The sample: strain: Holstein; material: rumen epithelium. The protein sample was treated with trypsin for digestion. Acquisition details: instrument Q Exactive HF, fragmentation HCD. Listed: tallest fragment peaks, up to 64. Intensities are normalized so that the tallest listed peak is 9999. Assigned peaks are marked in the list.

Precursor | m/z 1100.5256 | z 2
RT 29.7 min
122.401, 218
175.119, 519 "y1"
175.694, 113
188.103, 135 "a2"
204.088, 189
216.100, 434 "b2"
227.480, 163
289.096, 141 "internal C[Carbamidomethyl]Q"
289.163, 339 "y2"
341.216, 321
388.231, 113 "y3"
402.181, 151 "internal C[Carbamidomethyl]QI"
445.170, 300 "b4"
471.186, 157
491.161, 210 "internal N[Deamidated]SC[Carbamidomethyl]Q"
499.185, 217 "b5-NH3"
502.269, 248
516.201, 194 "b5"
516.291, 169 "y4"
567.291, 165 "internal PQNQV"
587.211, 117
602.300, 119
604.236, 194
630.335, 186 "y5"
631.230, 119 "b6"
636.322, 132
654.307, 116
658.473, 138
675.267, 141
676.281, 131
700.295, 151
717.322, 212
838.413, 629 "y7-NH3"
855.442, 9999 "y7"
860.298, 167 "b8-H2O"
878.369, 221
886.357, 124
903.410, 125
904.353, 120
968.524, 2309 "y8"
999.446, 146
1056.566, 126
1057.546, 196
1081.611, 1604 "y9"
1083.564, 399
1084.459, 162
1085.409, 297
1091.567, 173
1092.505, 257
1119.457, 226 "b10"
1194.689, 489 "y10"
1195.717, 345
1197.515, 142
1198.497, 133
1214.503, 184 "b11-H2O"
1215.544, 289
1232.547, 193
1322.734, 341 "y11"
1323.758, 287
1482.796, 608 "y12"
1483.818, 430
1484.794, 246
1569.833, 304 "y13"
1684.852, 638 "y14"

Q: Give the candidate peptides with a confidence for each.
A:
- NTNDAN[Deamidated]SC[Carbamidomethyl]QIIIPQNQVNR | 99%